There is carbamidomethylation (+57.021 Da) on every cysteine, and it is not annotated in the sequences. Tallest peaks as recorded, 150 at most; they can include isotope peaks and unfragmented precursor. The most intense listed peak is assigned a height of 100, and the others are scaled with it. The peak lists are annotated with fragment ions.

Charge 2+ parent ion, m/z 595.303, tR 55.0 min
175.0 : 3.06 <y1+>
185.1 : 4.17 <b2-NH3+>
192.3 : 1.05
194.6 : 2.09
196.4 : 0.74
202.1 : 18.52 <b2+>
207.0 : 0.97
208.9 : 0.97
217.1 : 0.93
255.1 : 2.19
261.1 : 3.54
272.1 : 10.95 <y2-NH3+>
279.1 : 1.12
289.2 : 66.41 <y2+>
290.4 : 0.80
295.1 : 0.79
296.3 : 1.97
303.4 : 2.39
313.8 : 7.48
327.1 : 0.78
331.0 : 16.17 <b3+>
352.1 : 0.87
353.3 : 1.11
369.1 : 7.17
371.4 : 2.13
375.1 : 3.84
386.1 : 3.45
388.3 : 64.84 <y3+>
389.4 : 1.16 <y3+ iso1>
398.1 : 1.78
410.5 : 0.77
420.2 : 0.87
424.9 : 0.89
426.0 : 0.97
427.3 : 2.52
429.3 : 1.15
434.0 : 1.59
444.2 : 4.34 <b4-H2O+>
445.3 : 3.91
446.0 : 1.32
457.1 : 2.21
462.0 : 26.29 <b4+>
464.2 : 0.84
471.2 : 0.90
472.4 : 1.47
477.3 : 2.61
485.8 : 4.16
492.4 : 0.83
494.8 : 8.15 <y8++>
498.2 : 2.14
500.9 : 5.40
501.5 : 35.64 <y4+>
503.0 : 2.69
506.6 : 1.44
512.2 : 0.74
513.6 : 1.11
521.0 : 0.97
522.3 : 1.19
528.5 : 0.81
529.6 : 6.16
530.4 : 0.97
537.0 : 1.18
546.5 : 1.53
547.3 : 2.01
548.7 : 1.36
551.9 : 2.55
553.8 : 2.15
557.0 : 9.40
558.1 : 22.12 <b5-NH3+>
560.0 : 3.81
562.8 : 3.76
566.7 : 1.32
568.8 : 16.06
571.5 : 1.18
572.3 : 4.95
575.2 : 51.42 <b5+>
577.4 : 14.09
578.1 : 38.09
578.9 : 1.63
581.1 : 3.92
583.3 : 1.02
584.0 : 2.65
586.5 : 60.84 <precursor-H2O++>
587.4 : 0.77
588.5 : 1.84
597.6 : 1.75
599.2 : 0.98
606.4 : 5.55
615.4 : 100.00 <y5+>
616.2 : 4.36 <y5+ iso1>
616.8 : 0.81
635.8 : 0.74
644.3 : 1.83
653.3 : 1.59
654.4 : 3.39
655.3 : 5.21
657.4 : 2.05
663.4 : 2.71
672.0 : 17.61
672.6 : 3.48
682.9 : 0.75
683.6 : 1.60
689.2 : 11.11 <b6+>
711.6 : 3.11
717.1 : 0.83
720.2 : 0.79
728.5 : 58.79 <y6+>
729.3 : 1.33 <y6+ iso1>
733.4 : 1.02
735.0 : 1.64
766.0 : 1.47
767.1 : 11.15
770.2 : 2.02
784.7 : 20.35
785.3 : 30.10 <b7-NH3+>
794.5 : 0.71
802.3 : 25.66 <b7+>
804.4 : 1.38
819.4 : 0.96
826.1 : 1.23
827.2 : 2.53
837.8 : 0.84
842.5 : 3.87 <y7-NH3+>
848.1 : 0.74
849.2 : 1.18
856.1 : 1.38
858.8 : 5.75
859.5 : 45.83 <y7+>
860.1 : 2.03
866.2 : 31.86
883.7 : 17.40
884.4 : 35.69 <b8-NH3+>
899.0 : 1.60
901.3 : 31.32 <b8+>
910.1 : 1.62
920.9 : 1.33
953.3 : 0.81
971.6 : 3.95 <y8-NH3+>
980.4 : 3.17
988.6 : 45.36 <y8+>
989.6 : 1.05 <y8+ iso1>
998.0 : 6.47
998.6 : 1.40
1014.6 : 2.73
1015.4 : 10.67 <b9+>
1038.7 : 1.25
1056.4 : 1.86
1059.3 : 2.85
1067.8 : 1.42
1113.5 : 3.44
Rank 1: SNEMLNLVNR
Assignment confidence: confident
Monoisotopic mass: 1188.5921 Da; Explained intensity: 67%; Cleavages seen: 8 of 9; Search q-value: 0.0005; Protein match: Major ampullate spidroin 3B variant 1 (MaSp3B1, A0A8X6QY90); Position in protein: 552-561; Taxon: Nephila pilipes; Neutral mass: 1188.591 Da; Termini: one end was not made by the enzyme; Order not shown by the fragments: S1-N2

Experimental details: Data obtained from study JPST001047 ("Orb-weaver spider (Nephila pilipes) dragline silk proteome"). Source organism: Nephila pilipes. The sample: material: dragline silk. Digestion protease: trypsin. The experiment used LTQ Orbitrap as its mass spectrometer. Expect fragment mass errors of up to 0.5 m/z.